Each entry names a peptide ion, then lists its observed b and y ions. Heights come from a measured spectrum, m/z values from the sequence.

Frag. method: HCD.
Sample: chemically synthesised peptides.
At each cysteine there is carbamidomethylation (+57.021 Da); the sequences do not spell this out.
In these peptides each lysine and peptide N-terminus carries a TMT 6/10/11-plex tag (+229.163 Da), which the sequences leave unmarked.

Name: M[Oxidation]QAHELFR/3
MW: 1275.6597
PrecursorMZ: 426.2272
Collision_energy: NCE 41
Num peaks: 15
175.119 739 y1
282.661 40 y4++
322.187 260 y2
351.190 240 y5++
357.184 40 b4++
377.206 260 b1
386.709 20 y6++
421.705 20 b5++
435.271 669 y3
505.264 260 b2
564.314 999 y4
576.301 110 b3
701.373 260 y5
772.410 80 y6
900.469 20 y7

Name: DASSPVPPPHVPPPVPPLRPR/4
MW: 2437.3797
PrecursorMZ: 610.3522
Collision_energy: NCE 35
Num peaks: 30
175.119 100 y1
272.172 50 y2
319.708 20 y5++
345.197 70 b1
368.235 420 y6++
375.901 20 y10+++
416.234 90 b2
454.610 40 y12+++
466.295 90 y8++
486.961 70 y13+++
503.266 100 b3
514.822 390 y9++
519.312 360 y14+++
551.663 130 y15+++
563.348 849 y10++
590.298 639 b4
607.822 80 b10++
612.882 130 y11++
657.356 110 b11++
681.412 40 y12++
687.351 130 b5
729.938 330 y13++
735.462 400 y6
778.465 220 y14++
786.419 999 b6
826.991 140 y15++
931.584 140 y8
1028.636 100 y9
1125.689 370 y10
1313.705 20 b11

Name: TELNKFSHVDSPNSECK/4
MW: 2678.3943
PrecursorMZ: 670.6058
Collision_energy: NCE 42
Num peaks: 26
268.657 40 y2++
331.218 60 b1
376.276 470 y1
460.260 210 b2
472.606 110 b8+++
482.242 40 y6++
505.629 30 b9+++
522.826 559 b5++
536.306 679 y2
543.972 210 b10+++
572.982 60 b11+++
573.345 120 b3
596.361 509 b6++
639.877 999 b7++
643.347 10 b13+++
665.349 180 y3
687.387 60 b4
708.406 350 b8++
752.381 260 y4
757.940 50 b9++
815.454 240 b10++
858.970 40 b11++
866.424 130 y5
963.477 90 y6
1050.509 30 y7
1165.536 30 y8

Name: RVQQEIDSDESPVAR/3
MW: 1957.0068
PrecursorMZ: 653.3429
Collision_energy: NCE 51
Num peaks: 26
175.119 999 y1
193.639 300 b1++
221.642 30 y4++
243.174 40 b2++
246.156 210 y2
307.203 200 b3++
371.232 180 b4++
386.271 220 b1
435.753 390 b5++
442.277 320 y4
485.340 440 b2
492.295 90 b6++
529.309 300 y5
549.809 370 b7++
593.325 60 b8++
613.398 280 b3
650.838 270 b9++
658.352 270 y6
715.360 50 b10++
741.457 80 b4
773.379 40 y7
860.411 110 y8
870.500 150 b5
975.438 50 y9
1098.610 60 b7
1300.669 20 b9

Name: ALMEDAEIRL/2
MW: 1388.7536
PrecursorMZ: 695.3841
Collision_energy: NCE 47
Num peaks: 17
132.102 20 y1
288.203 999 y2
301.207 879 b1
401.287 500 y3
414.291 669 b2
530.330 20 y4
545.332 380 b3
601.367 360 y5
674.374 180 b4
716.394 60 y6
789.401 769 b5
845.436 20 y7
860.439 190 b6
976.477 70 y8
989.481 110 b7
1089.561 20 y9
1102.565 30 b8

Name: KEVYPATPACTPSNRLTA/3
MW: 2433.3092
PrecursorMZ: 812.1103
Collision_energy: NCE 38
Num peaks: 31
191.103 20 y2
294.218 40 b1++
358.739 809 b2++
379.711 40 y7++
408.273 719 b3++
460.288 30 y4
489.805 999 b4++
538.331 320 b5++
573.850 609 b6++
587.428 90 b1
594.296 60 y11++
624.374 280 b7++
644.819 10 y12++
661.363 50 y6
708.419 40 b9++
716.471 270 b2
758.416 500 y7
788.434 20 b10++
815.539 240 b3
859.463 160 y8
978.602 310 b4
1019.494 230 y9
1075.655 20 b5
1090.531 170 y10
1146.692 80 b6
1187.584 559 y11
1247.740 60 b7
1288.631 70 y12
1359.669 40 y13
1456.721 110 y14
1619.785 20 y15